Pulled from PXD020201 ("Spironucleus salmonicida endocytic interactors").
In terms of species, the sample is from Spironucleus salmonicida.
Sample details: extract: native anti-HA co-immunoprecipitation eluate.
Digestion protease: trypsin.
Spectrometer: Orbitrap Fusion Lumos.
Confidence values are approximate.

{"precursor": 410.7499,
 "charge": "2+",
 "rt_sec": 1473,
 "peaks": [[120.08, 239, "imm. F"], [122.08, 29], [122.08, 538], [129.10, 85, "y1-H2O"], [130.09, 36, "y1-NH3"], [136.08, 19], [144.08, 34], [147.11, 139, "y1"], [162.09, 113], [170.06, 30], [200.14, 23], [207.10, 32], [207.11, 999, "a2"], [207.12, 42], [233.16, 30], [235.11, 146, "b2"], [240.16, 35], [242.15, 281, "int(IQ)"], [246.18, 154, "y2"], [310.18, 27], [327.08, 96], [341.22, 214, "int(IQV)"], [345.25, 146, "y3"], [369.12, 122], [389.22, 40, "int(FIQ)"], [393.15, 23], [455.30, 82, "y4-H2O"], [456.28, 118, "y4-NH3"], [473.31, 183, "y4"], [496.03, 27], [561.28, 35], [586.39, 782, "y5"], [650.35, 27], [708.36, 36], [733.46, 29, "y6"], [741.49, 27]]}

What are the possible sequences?
SFIQVVK [99%]

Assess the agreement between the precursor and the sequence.
The expected m/z is 410.7500, making the error -0.2 ppm.

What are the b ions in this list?
b2.

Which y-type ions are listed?
y1, y2, y3, y4, y5 and y6.